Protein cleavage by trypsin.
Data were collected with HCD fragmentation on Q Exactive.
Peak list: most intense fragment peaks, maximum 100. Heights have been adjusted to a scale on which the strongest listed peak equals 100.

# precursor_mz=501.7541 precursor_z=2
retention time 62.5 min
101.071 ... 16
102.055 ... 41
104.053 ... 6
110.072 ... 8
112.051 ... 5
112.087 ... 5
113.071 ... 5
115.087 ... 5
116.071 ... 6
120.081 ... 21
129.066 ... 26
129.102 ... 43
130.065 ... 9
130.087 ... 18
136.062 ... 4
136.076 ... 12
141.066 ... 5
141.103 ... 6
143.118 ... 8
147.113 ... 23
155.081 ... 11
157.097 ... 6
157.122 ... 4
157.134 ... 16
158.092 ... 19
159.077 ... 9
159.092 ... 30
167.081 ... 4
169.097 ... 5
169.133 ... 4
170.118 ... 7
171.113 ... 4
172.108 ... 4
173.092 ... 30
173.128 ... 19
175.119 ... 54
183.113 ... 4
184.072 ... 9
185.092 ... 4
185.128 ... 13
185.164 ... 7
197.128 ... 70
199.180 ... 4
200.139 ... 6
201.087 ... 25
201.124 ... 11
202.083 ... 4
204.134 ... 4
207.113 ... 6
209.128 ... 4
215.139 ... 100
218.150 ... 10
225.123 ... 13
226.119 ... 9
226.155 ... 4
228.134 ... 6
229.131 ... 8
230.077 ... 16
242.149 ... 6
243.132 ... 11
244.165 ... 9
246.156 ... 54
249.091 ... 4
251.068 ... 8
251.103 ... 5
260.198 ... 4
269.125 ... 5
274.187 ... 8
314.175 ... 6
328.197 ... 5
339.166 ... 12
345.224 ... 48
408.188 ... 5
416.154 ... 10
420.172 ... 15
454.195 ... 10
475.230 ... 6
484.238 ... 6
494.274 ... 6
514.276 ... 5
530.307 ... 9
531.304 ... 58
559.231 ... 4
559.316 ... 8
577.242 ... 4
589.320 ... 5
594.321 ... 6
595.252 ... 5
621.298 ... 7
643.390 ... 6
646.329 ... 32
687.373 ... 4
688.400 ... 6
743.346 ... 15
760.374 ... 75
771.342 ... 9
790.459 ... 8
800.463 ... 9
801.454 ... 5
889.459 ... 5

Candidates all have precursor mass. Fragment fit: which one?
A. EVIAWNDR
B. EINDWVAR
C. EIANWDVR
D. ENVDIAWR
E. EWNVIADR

B

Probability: 0.99
Annotated peaks: 215.139 (a2), 760.374 (y6), 531.304 (y4), 246.156 (y2), 175.119 (y1), 345.224 (y3), 102.055 (a1), 646.329 (y5), 159.092 (imm(W)), 158.092 (y1-NH3), 230.077 (ND internal), 743.346 (y6-NH3), 225.123 (b2-H2O), 339.166 (b3-H2O), 243.132 (b2), 416.154 (NDW internal), 454.195 (b4-H2O), 143.118 (VA-CO internal), 229.131 (y2-NH3), 200.139 (IN-CO internal), 228.134 (IN internal), 514.276 (y4-NH3), 328.197 (y3-NH3), 112.087 (imm(R-NH3)), 171.113 (VA internal), 202.083 (ND-CO internal)